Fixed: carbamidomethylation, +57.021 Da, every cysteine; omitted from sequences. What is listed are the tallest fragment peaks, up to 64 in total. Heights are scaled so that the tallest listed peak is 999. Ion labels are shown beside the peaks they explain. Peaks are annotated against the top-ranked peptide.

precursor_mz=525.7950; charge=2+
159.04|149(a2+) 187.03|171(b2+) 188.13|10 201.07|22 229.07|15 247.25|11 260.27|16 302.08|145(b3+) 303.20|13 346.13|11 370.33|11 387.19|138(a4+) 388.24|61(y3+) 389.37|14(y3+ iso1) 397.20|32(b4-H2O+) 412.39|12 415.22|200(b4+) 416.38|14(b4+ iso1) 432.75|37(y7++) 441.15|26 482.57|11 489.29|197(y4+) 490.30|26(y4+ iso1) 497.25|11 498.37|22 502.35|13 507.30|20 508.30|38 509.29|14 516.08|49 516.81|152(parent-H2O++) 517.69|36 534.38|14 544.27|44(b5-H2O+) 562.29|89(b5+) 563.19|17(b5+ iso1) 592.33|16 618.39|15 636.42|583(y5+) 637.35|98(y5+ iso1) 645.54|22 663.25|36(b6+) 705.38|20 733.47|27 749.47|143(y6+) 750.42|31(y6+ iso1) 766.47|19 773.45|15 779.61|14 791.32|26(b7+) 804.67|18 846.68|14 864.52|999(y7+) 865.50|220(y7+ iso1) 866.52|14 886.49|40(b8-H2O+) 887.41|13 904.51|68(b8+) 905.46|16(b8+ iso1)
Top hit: SVDIFTQIK
Reliability: 99%
Competing matches: none
Calculated mass: 1049.5757 Da
Mass error: -0.3 ppm
Backbone bonds with an ion: 7 of 8
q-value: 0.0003
Protein: Phenylalanine dehydrogenase (HNR31_001958, A0A7W0BZ31)
Measured neutral mass: 1049.575 Da
Stretches of unproven order: S1-V2

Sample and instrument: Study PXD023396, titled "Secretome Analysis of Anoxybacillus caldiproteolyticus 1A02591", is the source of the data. Origin (species): Thermaerobacillus caldiproteolyticus. Conditions of this sample: strain: 1A02591; material: culture supernatant (secretome); medium: casein medium (0.3% casein, 0.2% yeast extract, artificial seawater, pH 7.5); time: 12 h growth at 55°C; extract: TCA/acetone precipitated proteins, trypsin digest; genome: JAEILW000000000. The digestion used trypsin. Fragmentation was carried out by CID, with LTQ Orbitrap Elite as the instrument. Expect fragment mass errors of up to 0.5 m/z.